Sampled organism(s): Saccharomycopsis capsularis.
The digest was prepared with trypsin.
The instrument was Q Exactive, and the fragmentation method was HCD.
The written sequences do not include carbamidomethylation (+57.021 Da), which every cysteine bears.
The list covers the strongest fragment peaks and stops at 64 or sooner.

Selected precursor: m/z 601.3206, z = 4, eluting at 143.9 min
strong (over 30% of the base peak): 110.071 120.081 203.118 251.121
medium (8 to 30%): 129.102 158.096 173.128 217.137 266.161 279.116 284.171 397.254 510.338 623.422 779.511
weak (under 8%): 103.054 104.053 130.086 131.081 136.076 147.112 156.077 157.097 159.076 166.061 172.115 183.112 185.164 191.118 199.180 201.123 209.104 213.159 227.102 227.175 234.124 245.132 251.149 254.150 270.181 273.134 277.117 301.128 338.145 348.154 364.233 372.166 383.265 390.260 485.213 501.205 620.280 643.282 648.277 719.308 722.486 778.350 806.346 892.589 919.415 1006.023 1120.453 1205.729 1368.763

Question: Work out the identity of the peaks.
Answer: 147.112 y1, 284.171 y2, 397.254 y3, 510.338 y4, 623.422 y5, 722.486 y6, 779.511 y7, 390.260 y7++, 892.589 y8, 1205.729 y11, 1006.023 y18++, 279.116 b2, 129.102 y1-H2O, 130.086 y1-NH3, 266.161 y2-H2O, 251.121 a2, 131.081 SA-CO internal, 157.097 GV internal, 159.076 SA internal, 173.128 IS-CO internal, 183.112 IS-H2O internal, 185.164 VL-CO internal, 199.180 LL-CO internal, 201.123 IS internal, 209.104 AH internal, 213.159 VL internal, 217.137 MI-CO internal, 227.102 PE internal, 227.175 LL internal, 245.132 MI internal, 251.149 IH internal, 270.181 LGV internal, 273.134 HY-CO internal, 277.117 FE internal, 301.128 HY internal, 338.145 EAH internal, 348.154 AFE internal, 364.233 LIH internal, 372.166 AHY internal, 383.265 LGVL internal, 485.213 FEAH internal, 501.205 EAHY internal, 104.053 M immonium, 110.071 H immonium, 120.081 F immonium, 136.076 Y immonium

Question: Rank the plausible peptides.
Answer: FMISAFEAHYPESLGVLLIHK
Certainty: 0.99

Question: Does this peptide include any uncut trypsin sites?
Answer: No, none.

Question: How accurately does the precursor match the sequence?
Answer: From the calculated m/z, 601.3199, an error of +1.2 ppm follows.

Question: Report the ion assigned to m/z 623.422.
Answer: The ion y5 accounts for m/z 623.422: the last 5 residues (LLIHK), charge 1+.

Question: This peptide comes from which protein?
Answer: Csr1 protein (DASC09_027300, A0AAV5QM39, Saccharomycopsis crataegensis), residues 323 to 343.